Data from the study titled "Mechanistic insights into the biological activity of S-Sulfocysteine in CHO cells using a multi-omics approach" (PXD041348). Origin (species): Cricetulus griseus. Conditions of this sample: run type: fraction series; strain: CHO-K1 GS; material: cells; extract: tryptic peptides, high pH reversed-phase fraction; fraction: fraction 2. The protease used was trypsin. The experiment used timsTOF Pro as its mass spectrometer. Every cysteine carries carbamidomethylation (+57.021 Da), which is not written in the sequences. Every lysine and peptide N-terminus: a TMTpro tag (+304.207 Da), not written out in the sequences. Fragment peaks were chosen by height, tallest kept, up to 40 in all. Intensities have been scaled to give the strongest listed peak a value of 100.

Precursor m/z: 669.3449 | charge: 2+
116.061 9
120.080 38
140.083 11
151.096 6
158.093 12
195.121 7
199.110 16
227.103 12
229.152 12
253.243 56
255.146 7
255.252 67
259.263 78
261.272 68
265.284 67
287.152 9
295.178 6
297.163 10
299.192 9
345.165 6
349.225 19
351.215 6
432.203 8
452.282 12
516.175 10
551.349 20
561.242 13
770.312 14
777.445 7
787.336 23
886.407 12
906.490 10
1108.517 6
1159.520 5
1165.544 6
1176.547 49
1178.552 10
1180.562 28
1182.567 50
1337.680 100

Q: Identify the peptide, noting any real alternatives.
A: FVPEECPR
Est. probability: 99%
Also possible: none

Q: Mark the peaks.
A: precursor = 1337.680; imm(F) = 120.080; y6 = 787.336; b2 = 551.349; y6-17 = 770.312; y4 = 561.242; y1-17 = 158.093; y7 = 886.407; b1 = 452.282; b5 = 906.490; y3 = 432.203; y2-17 = 255.146; b4 = 777.445

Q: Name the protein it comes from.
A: peptidylprolyl isomerase (Fkbp9, G3HMQ0), residues 42 to 49.

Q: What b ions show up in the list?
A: b1, b2, b4 and b5.

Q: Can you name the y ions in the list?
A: y3, y4, y6 and y7.